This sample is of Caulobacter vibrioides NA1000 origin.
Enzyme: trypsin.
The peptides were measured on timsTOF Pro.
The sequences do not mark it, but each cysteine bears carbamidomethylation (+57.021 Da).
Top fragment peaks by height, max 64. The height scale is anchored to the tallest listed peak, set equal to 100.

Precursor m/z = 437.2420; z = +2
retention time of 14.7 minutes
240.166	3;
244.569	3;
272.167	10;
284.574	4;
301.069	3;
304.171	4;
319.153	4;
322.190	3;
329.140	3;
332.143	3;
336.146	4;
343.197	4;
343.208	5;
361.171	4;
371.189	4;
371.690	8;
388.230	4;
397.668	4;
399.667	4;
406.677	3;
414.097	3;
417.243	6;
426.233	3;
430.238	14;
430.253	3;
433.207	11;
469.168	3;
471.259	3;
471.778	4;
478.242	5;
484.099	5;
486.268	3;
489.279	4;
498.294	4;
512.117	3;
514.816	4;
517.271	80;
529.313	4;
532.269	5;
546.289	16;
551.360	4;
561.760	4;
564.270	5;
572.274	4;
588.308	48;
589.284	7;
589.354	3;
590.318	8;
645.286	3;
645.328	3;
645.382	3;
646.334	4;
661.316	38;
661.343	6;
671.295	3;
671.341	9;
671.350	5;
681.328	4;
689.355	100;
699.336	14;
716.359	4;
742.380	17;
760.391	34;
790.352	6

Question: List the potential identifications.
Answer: {"LATASSAPR": "99%"}

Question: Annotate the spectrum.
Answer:
ion	m/z
y3	343.208
b5-H2O	426.233
y4	430.238
y5	517.271
y6	588.308
y7-H2O	671.350
y7	689.355
y8-H2O	742.380
y8	760.391

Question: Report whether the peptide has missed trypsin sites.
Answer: No missed sites.